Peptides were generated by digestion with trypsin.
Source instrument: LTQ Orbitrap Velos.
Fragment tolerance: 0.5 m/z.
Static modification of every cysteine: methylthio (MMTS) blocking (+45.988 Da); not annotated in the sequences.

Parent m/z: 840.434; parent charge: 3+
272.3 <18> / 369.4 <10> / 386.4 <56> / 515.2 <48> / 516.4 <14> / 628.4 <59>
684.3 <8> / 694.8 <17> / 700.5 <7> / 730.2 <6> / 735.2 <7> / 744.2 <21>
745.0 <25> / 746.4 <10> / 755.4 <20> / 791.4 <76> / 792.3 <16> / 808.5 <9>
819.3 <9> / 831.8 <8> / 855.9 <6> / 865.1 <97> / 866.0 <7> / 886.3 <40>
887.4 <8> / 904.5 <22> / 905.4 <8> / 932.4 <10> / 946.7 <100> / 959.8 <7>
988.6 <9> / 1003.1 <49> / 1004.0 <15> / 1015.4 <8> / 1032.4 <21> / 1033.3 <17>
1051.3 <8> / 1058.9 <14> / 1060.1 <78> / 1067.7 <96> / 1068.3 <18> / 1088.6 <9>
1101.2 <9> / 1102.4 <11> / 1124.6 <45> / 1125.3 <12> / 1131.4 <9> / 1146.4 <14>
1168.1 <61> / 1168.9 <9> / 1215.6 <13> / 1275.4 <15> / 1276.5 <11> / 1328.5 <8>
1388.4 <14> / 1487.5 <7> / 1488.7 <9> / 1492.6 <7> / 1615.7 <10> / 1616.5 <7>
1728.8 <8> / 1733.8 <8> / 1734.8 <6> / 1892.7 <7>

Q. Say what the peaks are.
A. 386.4 is y3 +NPR | 515.2 is y4 +E | 628.4 is y5 +L | 791.4 is y6 +Y | 904.5 is y7 +L | 1032.4 is y8 +Q | 1131.4 is y9 +V | 1060.1 is y18^2 | 1168.1 is y20^2 +SE | 684.3 is b7 | 755.4 is b8 +A | 886.3 is b9 +M | 1146.4 is b11 +FL | 1275.4 is b12 +E | 694.8 is b13^2 +I | 1487.5 is b14 +V | 1615.7 is b15 +Q | 1728.8 is b16 +L | 865.1 is b16^2 | 946.7 is b17^2 +Y | 1003.1 is b18^2 +L | 1067.7 is b19^2 +E | 1051.3 is y18-H2O^2 | 1215.6 is y21-H2O^2 | 855.9 is b16-H2O^2 | 272.3 is y2 or b3 | 744.2 is y12^2 or b14^2 | 808.5 is b15^2 or y13-H2O^2 | 1015.4 is b10-H2O or y8-NH3 | 1124.6 is y19^2 or b20^2 | 516.4 is y4 M+1 | 792.3 is y6 M+1 | 887.4 is b9 M+1 | 905.4 is y7 M+1 | 1276.5 is b12 M+1 | 1616.5 is b15 M+1

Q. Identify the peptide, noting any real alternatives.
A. AISEPDAAMFLEIVQLYLENPR
Confidence: high, 99%

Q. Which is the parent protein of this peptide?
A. Dihydrolipoamide acetyltransferase component of pyruvate dehydrogenase complex (BEMITA_LOCUS6064, A0A9P0F0P6), residues 671 to 692; it is shared, with other genes numbering 1.

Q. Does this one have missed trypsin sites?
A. Zero missed sites.